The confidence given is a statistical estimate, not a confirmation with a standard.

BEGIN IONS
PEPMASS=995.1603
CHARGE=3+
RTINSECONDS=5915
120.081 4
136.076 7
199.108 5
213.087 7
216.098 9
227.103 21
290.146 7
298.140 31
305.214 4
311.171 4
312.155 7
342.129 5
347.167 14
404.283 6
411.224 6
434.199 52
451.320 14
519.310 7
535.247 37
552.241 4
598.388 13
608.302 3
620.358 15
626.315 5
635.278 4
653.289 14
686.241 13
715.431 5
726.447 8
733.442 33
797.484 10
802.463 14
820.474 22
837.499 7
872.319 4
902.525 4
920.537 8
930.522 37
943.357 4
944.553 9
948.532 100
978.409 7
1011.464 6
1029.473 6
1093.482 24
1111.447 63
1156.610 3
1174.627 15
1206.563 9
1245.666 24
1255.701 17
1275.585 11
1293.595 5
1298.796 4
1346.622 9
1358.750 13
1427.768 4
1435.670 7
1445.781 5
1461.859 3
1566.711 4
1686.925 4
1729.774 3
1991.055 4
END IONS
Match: [TMTpro]-VDTLSQPEALSQISVPAAWC[Trioxidation]TSGRD (0.90)
Chemical formula: C120[13C]7H204N32[15N]2O46S; Share of listed intensity explained: 71%; Bond coverage: 19 of 24; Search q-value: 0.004; Protein match: N-terminal EF-hand calcium-binding protein 2 (Necab2, F1LQY6); Protein positions: 365-389; Taxon: Rattus norvegicus; Precursor neutral mass: 2982.459 Da
Matched peaks:
y(2)	290.146
y(3)	347.167
y(4)	434.199
y(5)	535.247
y(6)	686.241
y(7)	872.319
y(8)	943.357
y(10)	1111.447
b(1)	404.283
b(2)	519.310
b(3)	620.358
b(4)	733.442
b(5)	820.474
b(6)	948.532
b(8)	1174.627
b(9)	1245.666
b(10)	1358.750
b(11)	1445.781
b(13)	1686.925
b(4)-18	715.431
b(5)-18	802.463
b(6)-18	930.522
b(8)-18	1156.610
b(11)-18	1427.768
a(6)	920.537
internal-PE-28	199.108
internal-SQ	216.098
internal-PE	227.103
internal-PEA	298.140
internal-PEAL	411.224
internal-PEALSQ	626.315
tag ion	305.214

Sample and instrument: This one is from Rattus norvegicus. Recorded for this sample: material: hippocampus; time: aged (70 weeks old at start); tmt mix: ethanol gavage and water gavage rats; fraction: 23. Proteins were digested with trypsin. Instrument | Q Exactive HF.